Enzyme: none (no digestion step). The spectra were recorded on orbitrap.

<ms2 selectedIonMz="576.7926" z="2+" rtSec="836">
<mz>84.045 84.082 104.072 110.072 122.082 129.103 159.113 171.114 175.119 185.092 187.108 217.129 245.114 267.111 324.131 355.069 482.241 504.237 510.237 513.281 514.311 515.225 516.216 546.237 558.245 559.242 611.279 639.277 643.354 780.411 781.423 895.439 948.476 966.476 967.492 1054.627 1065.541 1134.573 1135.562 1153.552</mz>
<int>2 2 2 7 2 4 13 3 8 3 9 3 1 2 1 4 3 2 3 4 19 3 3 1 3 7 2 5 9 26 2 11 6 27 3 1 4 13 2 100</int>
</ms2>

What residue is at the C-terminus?
R, arginine.

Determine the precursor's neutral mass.
Neutral mass: 1151.571 Da; formula: (m/z − 1.00728) × 2.

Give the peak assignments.
  84.05 imm E-H2O
  84.08 imm K-NH3
  110.07 imm H
  159.11 a2
  171.11 internal-VA
  175.12 y1
  187.11 b2
  267.11 internal-HE
  324.13 internal-ADH
  510.24 b5
  514.31 y4
  611.28 a6
  639.28 b6
  643.35 y5
  780.41 y6
  895.44 y7
  948.48 y8-H2O
  966.48 y8
  1065.54 y9

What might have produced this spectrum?
1) SVADHEPNKR [secure]

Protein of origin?
Protein PRR14L (PRR14L, Q5THK1), residues 1158 to 1167.

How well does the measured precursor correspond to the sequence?
Theoretical m/z = 576.7914, thus error = +2.0 ppm.